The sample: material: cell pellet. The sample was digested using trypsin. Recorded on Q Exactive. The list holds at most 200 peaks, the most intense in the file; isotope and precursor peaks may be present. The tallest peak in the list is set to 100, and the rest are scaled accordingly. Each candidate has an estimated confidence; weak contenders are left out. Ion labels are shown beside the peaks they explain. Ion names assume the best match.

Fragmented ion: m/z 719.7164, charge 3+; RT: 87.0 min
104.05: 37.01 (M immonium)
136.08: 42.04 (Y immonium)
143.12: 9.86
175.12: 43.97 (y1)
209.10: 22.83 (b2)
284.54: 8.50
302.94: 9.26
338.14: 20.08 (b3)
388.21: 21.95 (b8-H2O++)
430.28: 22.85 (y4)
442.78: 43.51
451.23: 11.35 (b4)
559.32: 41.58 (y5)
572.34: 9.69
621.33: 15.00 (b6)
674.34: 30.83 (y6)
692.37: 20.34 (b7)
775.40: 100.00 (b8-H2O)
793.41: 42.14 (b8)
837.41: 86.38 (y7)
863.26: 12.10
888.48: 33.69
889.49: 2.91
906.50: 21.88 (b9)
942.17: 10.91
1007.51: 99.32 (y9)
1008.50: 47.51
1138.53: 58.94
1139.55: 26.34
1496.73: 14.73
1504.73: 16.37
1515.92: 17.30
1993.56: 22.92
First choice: AHELGLATLIMGIYDEAAIR - very high, 99%
Elemental formula: C96H157N25O29S
Calculated monoisotopic mass: 2156.1300 Da
Mass error: -1.2 ppm
Intensity explained: 66%
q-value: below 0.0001
Neutral mass: 2156.127 Da